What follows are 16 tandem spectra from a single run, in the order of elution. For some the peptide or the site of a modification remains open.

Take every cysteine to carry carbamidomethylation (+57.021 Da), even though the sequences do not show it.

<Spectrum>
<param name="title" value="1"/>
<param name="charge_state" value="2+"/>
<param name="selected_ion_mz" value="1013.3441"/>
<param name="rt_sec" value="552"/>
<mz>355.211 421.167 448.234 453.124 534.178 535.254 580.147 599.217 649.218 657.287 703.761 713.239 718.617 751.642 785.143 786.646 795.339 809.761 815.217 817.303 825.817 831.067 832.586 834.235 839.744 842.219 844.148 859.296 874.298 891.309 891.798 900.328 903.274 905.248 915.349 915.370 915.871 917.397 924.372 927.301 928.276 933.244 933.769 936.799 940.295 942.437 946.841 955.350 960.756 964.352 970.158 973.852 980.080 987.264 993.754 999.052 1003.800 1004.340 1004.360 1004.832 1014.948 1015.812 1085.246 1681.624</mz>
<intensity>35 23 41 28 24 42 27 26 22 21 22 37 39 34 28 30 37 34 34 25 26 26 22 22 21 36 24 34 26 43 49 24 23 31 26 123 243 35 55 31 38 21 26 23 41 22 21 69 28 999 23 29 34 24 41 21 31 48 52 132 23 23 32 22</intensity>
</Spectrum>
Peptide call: YDEGS(+79.97)GGS(+79.97)GDEGRDEAHK 85%
Modifications: phosphorylation on S5 and phosphorylation on S8 | Bond coverage: 4 of 17 | Species: Homo sapiens | Order not shown by the fragments: Y1-D2, E3-D10, E11-E15, A16-H17
Peak labels: 964.352 precursor-H3PO4++, 1004.832 precursor-NH3++, 1004.340 precursor-H2O++, 891.309 b17-H3PO4++, 940.295 b17++, 355.211 y3, 815.217 b8-H3PO4, 1085.246 b10, 874.298 y16++, 987.264 b10-H3PO4, 534.178 b5-H3PO4

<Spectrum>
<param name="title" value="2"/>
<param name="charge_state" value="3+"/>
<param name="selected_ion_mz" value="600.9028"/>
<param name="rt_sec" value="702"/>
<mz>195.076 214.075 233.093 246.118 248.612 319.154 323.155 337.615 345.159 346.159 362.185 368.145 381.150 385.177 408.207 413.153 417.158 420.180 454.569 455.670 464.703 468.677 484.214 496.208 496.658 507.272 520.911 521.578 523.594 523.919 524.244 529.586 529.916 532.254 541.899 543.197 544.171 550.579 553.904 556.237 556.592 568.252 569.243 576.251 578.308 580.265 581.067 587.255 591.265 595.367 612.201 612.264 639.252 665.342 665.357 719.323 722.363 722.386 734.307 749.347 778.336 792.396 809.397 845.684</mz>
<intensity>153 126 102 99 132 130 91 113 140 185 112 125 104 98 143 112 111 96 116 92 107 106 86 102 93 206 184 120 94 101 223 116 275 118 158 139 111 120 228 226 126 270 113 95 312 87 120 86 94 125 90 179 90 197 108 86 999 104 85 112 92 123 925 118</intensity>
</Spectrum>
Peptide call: TS(+79.97)RDTS(+79.97)PSSGSAVSSSK 25%; alternatively TSRDT(+79.97)S(+79.97)PSSGSAVSSSK 25%; alternatively T(+79.97)SRDTS(+79.97)PSSGSAVSSSK 20%; alternatively TSRDTS(+79.97)PS(+79.97)SGSAVSSSK 10%
The site of the modification is ambiguous.
Peak labels (first sequence): 722.363 y8, 809.397 y9, 578.308 y6, 568.252 precursor-H3PO4+++, 507.272 y5, 665.342 y7, 408.207 y4, 496.658 b8++, 612.201 b11++

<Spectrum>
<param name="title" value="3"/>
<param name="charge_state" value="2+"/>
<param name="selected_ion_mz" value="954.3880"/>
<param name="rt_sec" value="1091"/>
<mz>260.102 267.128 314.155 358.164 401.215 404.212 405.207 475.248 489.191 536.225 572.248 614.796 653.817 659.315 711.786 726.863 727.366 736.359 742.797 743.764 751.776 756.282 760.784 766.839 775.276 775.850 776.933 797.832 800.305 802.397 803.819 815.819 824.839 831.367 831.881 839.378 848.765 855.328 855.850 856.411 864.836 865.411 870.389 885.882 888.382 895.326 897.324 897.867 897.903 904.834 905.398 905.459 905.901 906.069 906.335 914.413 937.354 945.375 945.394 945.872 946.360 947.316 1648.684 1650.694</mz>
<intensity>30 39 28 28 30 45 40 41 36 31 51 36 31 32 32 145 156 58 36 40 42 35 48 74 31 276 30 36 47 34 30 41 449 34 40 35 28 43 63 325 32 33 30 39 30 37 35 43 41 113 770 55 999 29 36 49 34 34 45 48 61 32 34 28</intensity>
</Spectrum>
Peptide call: MQPQSSGS(+79.97)LRS(+79.97)NAGAEK 45%; alternatively MQPQSS(+79.97)GSLRS(+79.97)NAGAEK 30%; alternatively MQPQSS(+79.97)GS(+79.97)LRSNAGAEK 5%
The site of the modification is ambiguous.
Species: Homo sapiens
Peak labels (first sequence): 905.901 precursor-H3PO4++ M+1, 905.398 precursor-H3PO4++, 824.839 y15++, 775.850 y15-H3PO4++, 572.248 b5, 945.872 precursor-NH3++, 404.212 y4, 475.248 y5, 815.819 y15-H2O++, 756.282 y7, 945.375 precursor-H2O++, 1648.684 y15, 260.102 b2

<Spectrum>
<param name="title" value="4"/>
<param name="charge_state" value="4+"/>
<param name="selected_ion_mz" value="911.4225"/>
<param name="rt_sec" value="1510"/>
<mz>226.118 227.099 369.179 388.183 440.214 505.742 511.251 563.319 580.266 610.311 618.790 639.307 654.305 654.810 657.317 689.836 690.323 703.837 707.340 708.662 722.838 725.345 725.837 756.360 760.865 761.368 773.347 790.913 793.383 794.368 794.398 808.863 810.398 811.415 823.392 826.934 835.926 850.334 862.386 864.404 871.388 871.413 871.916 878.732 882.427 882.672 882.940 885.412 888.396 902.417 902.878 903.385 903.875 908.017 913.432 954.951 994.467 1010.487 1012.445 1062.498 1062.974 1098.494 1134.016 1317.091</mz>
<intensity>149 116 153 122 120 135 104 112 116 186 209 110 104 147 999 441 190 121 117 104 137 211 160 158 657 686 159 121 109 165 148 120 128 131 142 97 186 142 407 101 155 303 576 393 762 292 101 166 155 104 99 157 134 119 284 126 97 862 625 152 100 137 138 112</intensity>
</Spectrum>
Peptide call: KAQEEAPQQPEAAAAVTT(+79.97)PVTPAGHGHPEANSNEK 80%; alternatively KAQEEAPQQPEAAAAVT(+79.97)TPVTPAGHGHPEANSNEK 10%
The site of the modification is ambiguous.
Species: Homo sapiens
Peak labels (first sequence): 657.317 b6, 1010.487 b9, 882.427 b8, 761.368 b15++ M+1, 760.865 b15++, 1012.445 y19++, 871.916 y17++ M+1, 689.836 b13++, 871.413 y17++, 725.345 b14++, 618.790 b11++, 773.347 y15++, 871.388 y8-NH3, 888.396 y8, 369.179 b7-NH3++, 226.118 internal PQ, 654.810 b12++ M+1, 722.838 y14++, 505.742 b9++, 810.398 b16++, 440.214 b4-NH3, 580.266 internal PQQPE, 1317.091 y26++, 639.307 b6-H2O, 654.305 b12++, 864.404 b8-H2O, 994.467 b29+++

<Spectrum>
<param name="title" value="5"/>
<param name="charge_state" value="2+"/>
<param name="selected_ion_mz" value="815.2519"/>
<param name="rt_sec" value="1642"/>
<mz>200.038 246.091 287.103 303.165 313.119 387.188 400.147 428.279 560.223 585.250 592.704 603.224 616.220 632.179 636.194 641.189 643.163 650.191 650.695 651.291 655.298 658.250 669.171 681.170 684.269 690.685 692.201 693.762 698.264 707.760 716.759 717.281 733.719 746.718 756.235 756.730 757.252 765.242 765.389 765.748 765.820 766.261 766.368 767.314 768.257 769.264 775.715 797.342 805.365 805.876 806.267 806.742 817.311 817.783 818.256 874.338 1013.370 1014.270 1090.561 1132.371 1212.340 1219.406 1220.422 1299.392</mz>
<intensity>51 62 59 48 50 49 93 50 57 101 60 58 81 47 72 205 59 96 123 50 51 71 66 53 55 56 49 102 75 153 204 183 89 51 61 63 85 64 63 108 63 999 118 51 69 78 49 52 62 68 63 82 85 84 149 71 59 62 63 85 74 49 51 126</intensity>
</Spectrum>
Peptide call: MGGAGGEGS(+79.97)DDDTS(+79.97)LT 50%; alternatively MGGAGGEGS(+79.97)DDDTSLT(+79.97) 15%; alternatively MGGAGGEGS(+79.97)DDDT(+79.97)SLT 10%; alternatively MGGAGGEGSDDDT(+79.97)S(+79.97)LT 5%
The site of the modification is ambiguous.
Species: Homo sapiens
Peak labels (first sequence): 766.261 precursor-H3PO4++, 1299.392 b14-H3PO4, 400.147 y3, 1132.371 b13-H3PO4, 806.742 precursor-NH3++, 616.220 y5, 1212.340 b13-H2O, 246.091 b3, 1014.270 b11, 560.223 b7

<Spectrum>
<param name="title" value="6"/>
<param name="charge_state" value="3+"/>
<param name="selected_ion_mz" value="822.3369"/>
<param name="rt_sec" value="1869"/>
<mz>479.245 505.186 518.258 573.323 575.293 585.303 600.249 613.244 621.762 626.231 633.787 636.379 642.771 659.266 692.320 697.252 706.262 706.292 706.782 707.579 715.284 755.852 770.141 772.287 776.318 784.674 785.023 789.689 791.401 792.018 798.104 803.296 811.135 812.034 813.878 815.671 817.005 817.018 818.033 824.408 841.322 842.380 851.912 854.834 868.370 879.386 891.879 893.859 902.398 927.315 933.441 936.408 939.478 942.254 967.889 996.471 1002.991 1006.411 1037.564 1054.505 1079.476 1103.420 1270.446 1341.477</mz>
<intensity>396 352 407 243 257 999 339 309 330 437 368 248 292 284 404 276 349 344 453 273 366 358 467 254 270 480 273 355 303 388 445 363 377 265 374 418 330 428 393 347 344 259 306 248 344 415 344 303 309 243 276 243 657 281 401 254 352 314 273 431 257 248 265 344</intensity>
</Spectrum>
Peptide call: TRGS(+79.97)PEPS(+79.97)PEAAADGPTVSPPER 45%; alternatively T(+79.97)RGSPEPS(+79.97)PEAAADGPTVSPPER 5%; alternatively T(+79.97)RGS(+79.97)PEPSPEAAADGPTVSPPER 5%
The site of the modification is ambiguous.
Peak labels (first sequence): 585.303 y5, 939.478 y9, 626.231 b11-H2O++, 1054.505 y10, 879.386 y17++, 789.689 precursor-H3PO4+++, 706.262 b13++, 891.879 b18-H3PO4++, 621.762 b12-H3PO4++, 697.252 b13-H2O++

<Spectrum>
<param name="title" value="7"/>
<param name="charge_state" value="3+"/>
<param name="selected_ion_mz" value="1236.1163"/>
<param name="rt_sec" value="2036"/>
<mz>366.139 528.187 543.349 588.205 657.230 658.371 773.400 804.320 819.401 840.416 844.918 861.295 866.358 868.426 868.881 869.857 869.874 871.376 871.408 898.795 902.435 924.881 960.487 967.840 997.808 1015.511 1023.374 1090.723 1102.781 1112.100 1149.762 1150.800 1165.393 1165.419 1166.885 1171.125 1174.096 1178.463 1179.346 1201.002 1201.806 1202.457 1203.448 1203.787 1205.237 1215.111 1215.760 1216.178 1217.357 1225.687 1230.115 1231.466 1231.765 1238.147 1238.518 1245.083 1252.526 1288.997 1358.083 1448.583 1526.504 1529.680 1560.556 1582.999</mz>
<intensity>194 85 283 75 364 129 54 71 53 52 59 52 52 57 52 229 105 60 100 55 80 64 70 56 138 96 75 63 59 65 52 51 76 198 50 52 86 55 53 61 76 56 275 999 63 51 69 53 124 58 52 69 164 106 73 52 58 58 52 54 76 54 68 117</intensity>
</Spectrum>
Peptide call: VDEEDSDEES(+79.97)HHDEM(+15.99)S(+79.97)EQEEELEDDPTVVK 20%; alternatively VDEEDS(+79.97)DEESHHDEM(+15.99)S(+79.97)EQEEELEDDPTVVK 20%; alternatively VDEEDS(+79.97)DEES(+79.97)HHDEM(+15.99)SEQEEELEDDPTVVK 15%
The site of the modification is ambiguous.
Peak labels (first sequence): 1203.787 precursor-H3PO4+++ M+1, 657.230 b6-H2O, 543.349 y5, 1203.448 precursor-H3PO4+++, 658.371 y6, 1217.357 b19++, 1015.511 y9, 902.435 y8, 588.205 b5, 773.400 y7, 1230.115 precursor-H2O+++

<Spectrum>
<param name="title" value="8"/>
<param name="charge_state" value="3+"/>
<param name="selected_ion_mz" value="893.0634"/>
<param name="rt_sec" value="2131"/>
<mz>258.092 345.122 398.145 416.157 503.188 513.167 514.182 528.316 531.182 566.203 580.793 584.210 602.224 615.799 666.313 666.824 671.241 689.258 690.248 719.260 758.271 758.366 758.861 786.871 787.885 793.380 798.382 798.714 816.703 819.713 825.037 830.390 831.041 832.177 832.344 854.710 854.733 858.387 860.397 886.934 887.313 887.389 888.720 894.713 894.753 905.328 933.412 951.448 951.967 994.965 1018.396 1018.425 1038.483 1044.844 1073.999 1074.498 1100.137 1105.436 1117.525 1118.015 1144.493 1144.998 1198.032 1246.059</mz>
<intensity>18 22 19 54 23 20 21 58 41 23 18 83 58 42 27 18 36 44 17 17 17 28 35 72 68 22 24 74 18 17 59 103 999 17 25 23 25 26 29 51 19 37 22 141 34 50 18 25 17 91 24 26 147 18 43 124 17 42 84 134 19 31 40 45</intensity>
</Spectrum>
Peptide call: DAPCSASSELSGPSTPLHTSS(+79.97)PVQGK 65%; alternatively DAPCSASSELSGPSTPLHTS(+79.97)SPVQGK 25%; alternatively DAPCSASSELSGPSTPLHT(+79.97)SSPVQGK 10%
The site of the modification is ambiguous.
Species: Homo sapiens
Peak labels (first sequence): 831.041 y24+++, 1038.483 y20++, 830.390 y16++, 994.965 y19++, 1117.525 y22++, 584.210 b6-H2O, 786.871 y15++, 528.316 y5, 602.224 b6, 416.157 internal APCS, 886.934 y17++, 905.328 b9, 1246.059 y24++, 689.258 b7, 1073.999 y21++, 1105.436 b11, 615.799 y11++, 531.182 b5, 887.389 precursor-NH3+++, 671.241 b7-H2O, 758.861 y14++ M+1, 860.397 precursor-H3PO4+++, 758.366 y14++, 666.313 y12++, 1018.425 b10, 951.448 y18++, 503.188 a5, 345.122 internal PCS, 513.167 b5-H2O, 887.313 b9-H2O, 758.271 b8-H2O

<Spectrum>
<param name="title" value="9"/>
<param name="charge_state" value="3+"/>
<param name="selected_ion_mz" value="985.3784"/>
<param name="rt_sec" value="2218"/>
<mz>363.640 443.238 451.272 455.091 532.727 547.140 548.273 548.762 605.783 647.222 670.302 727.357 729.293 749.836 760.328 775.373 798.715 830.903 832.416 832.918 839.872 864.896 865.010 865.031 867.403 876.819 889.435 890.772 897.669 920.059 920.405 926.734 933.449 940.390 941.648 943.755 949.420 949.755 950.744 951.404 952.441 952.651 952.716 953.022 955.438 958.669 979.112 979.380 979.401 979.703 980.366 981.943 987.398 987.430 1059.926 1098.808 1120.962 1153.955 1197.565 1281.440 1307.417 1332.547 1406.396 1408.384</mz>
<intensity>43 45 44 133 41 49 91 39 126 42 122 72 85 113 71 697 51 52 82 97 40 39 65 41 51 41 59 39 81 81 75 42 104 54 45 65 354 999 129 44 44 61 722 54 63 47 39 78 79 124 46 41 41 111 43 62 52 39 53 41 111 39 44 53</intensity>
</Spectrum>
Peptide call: T(+79.97)YSDTDSCS(+79.97)DIPLEDPDRPVHCSK 25%; alternatively T(+79.97)YSDTDS(+79.97)CSDIPLEDPDRPVHCSK 25%; alternatively TYS(+79.97)DTDS(+79.97)CSDIPLEDPDRPVHCSK 5%; alternatively TYS(+79.97)DTDSCS(+79.97)DIPLEDPDRPVHCSK 5%
The site of the modification is ambiguous.
Peak labels (first sequence): 952.716 precursor-H3PO4+++, 775.373 y13++, 605.783 y10++, 979.703 precursor-NH3+++, 670.302 y11++, 1307.417 b11-H3PO4, 548.273 y9++, 979.380 precursor-H2O+++, 727.357 y6, 889.435 y15++, 547.140 b4, 1153.955 y19++

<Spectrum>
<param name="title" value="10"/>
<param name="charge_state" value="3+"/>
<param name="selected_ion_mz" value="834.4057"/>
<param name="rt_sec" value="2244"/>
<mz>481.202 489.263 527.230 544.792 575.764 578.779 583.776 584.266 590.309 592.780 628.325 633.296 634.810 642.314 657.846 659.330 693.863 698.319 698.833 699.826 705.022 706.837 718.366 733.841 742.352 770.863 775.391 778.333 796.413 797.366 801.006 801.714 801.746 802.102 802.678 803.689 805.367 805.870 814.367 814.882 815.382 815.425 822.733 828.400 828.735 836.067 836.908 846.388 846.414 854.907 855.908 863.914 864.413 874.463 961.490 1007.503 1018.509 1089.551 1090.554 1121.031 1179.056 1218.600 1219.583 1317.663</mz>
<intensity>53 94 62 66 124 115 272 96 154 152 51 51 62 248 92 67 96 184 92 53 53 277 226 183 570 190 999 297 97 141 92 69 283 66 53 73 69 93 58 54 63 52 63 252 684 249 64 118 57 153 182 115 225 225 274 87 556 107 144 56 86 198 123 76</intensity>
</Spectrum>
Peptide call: QGHRPLS(+79.97)QSIVEAGSVGQTDLNK 60%; alternatively QGHRPLSQS(+79.97)IVEAGSVGQTDLNK 40%
The site of the modification is ambiguous.
Species: Homo sapiens
Peak labels (first sequence): 775.391 y7, 828.735 precursor-NH3+++, 742.352 b13++, 1018.509 y10, 801.746 precursor-H3PO4+++, 706.837 b12++, 961.490 y9, 583.776 b10-H2O++, 828.400 precursor-H2O+++, 642.314 b11++, 718.366 y6, 864.413 b16++ M+1, 874.463 y8, 1218.600 y12, 770.863 b14++, 698.319 b12-NH3++, 733.841 b13-NH3++, 590.309 y5, 854.907 b16-H2O++, 592.780 b10++, 1090.554 y11 M+1, 863.914 b16++, 1089.551 y11, 584.266 b10-NH3++, 489.263 y4, 805.870 b15-NH3++, 657.846 b12-H3PO4++, 1317.663 y13, 805.367 b15-H2O++, 659.330 y13++, 527.230 b9-H2O++, 1121.031 b21++

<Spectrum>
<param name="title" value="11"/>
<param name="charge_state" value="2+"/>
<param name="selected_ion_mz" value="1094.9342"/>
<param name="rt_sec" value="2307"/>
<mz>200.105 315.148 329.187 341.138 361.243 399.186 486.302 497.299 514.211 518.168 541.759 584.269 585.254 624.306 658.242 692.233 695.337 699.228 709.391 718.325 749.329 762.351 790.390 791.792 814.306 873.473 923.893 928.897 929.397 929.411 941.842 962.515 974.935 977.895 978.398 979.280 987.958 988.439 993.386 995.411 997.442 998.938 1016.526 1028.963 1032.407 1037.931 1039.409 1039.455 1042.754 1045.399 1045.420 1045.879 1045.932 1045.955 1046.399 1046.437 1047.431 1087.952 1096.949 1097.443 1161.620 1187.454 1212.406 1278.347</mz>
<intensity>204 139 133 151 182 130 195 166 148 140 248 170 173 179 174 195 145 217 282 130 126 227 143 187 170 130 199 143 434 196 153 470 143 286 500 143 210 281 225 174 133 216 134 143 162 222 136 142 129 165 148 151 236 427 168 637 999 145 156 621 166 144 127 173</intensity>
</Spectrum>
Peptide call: AYPTYS(+79.97)PPEDPEEEEVEK 55%
Peak labels: 978.398 y16++ M+1, 1045.955 precursor-H3PO4++, 977.895 y16++, 988.439 y8, 762.351 y6, 928.897 y16-H3PO4++

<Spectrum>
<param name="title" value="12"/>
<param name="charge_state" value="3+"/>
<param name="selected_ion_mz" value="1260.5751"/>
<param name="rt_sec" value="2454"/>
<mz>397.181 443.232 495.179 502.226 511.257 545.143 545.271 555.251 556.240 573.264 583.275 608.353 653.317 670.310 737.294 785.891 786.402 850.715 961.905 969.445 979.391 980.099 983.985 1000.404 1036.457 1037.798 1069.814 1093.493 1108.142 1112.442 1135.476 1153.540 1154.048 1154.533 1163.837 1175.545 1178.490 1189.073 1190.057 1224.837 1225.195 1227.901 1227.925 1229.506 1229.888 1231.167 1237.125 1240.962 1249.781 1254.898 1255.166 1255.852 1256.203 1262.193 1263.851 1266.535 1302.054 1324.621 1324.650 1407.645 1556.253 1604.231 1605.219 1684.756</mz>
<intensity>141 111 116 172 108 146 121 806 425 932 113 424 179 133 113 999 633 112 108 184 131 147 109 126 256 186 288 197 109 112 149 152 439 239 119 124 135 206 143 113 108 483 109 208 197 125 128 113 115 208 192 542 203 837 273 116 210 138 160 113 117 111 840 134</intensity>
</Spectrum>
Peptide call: AGQGTSAPPEAS(+79.97)PTAAPESSTSFPPAPTSGMSHPPPAAR 55%
Peak labels: 785.891 y16++, 573.264 b7, 555.251 b7-H2O, 556.240 b7-NH3, 608.353 y6, 1036.457 b12-H3PO4, 1254.898 precursor-NH3+++, 1189.073 y24++, 653.317 y13++, 502.226 b6, 1153.540 y23++, 397.181 b5-H2O, 670.310 b8, 545.271 y11-H2O++, 1604.231 y32++, 1227.925 precursor-H3PO4+++

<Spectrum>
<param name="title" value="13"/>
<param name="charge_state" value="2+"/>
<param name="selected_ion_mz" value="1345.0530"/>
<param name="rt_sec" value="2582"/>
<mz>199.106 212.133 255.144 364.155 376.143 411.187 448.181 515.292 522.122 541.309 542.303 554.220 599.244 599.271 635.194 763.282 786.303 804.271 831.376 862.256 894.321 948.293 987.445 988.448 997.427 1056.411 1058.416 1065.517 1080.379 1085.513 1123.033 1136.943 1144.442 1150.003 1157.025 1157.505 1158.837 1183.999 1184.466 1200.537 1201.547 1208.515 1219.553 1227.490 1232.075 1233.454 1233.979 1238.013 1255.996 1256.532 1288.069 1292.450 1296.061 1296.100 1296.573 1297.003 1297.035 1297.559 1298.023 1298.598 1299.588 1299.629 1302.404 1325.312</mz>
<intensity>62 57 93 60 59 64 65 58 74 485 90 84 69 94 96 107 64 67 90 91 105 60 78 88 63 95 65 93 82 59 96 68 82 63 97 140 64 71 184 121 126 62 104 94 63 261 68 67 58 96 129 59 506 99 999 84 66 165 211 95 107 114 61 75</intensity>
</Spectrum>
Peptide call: YDS(+79.97)DGDKSDDLVVDVSNEDPATPR 80%; alternatively YDSDGDKS(+79.97)DDLVVDVSNEDPATPR 10%
The site of the modification is ambiguous.
Species: Homo sapiens
Peak labels (first sequence): 1296.573 precursor-H3PO4++ M+1, 1296.061 precursor-H3PO4++, 541.309 y5, 1201.547 y11 M+1, 1200.537 y11, 1299.629 y12, 763.282 b7-H3PO4, 1157.025 y22-H3PO4++, 635.194 b6-H3PO4, 255.144 y2-NH3, 1080.379 b10-H3PO4, 948.293 b8, 1085.513 y10

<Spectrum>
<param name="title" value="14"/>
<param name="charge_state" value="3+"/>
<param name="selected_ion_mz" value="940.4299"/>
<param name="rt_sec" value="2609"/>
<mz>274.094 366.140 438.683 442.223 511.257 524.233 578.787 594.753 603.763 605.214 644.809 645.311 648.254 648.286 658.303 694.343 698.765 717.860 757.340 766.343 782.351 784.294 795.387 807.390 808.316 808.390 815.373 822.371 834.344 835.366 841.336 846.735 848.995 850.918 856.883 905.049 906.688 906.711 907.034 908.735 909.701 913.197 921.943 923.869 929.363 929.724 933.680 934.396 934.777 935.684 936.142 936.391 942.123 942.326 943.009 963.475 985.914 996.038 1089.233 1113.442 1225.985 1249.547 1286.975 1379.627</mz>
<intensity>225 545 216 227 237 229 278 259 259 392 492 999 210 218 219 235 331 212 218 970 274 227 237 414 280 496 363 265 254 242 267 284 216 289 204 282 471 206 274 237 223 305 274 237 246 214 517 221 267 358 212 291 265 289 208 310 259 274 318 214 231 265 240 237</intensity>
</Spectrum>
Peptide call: RSLPDSAS(+79.97)PAGSPEVPGPCSSSAGLDLK 45%; alternatively RSLPDS(+79.97)ASPAGSPEVPGPCSSSAGLDLK 5%
The site of the modification is ambiguous.
Peak labels (first sequence): 766.343 b15++, 644.809 y13++, 807.390 y16++, 963.475 y20++, 850.918 y17++, 934.777 precursor-NH3+++, 594.753 b12-H2O++, 603.763 b12++, 511.257 b11-H3PO4++, 694.343 y14++, 757.340 b15-H2O++, 438.683 b8-H2O++

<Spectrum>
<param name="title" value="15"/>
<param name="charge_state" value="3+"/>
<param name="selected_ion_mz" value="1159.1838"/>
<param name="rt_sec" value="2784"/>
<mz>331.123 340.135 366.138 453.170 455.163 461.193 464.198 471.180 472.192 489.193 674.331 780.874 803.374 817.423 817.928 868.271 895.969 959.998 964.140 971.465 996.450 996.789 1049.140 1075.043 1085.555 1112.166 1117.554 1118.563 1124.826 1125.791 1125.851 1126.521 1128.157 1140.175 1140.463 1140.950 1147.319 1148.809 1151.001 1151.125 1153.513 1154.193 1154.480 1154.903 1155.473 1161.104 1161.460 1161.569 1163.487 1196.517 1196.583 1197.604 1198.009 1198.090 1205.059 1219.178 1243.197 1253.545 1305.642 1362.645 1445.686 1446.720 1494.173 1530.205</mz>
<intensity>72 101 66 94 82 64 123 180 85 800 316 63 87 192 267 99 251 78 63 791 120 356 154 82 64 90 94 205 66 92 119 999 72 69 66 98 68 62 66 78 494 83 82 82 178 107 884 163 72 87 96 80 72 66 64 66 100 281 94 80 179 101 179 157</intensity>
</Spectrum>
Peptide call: GSGESAPS(+79.97)DTDASSEVERPGPGQILPAEPLDDSK 45%; alternatively GSGESAPSDT(+79.97)DASSEVERPGPGQILPAEPLDDSK 20%; alternatively GSGESAPSDTDAS(+79.97)SEVERPGPGQILPAEPLDDSK 15%; alternatively GSGESAPSDTDASS(+79.97)EVERPGPGQILPAEPLDDSK 5%
The site of the modification is ambiguous.
Species: Homo sapiens
Peak labels (first sequence): 1126.521 precursor-H3PO4+++, 489.193 b6, 971.465 y9, 1153.513 precursor-NH3+++, 674.331 y6, 817.928 y16++ M+1, 817.423 y16++, 471.180 b6-H2O, 1494.173 y28++, 464.198 y4, 868.271 b9, 1117.554 y21++, 803.374 y7, 959.998 y18++, 331.123 b4, 1140.175 y33+++

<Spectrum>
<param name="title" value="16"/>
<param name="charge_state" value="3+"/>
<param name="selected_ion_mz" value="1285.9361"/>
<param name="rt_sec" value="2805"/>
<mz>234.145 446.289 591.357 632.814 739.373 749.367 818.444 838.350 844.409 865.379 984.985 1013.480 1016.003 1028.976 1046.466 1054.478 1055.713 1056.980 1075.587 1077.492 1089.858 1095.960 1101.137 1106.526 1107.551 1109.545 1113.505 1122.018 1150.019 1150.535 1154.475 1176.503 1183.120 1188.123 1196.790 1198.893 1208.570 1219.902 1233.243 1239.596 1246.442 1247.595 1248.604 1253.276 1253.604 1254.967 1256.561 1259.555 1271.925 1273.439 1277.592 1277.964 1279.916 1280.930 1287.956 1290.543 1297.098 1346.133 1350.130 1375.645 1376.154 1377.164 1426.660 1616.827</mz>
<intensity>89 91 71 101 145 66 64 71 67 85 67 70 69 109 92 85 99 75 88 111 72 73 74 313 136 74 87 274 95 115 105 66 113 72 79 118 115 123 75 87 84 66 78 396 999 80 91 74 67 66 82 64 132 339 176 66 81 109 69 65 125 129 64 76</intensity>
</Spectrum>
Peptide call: T(+79.97)PSRLSDGLVPSQGNIEHSADGPPVVTAEDASLEDSK 45%; alternatively TPSRLS(+79.97)DGLVPSQGNIEHSADGPPVVTAEDASLEDSK 5%; alternatively TPS(+79.97)RLSDGLVPSQGNIEHSADGPPVVTAEDASLEDSK 5%
The site of the modification is ambiguous.
Peak labels (first sequence): 1253.604 precursor-H3PO4+++ M+1, 1253.276 precursor-H3PO4+++, 1106.526 b10, 739.373 b7-H3PO4, 1376.154 y27++ M+1, 1077.492 y21++, 1346.133 b26++, 1150.019 b22++, 1046.466 y10-H2O, 234.145 y2, 749.367 y7, 1375.645 y27++

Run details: The analysed material came from Homo sapiens. Proteins were digested with trypsin. Instrument used: autoflex.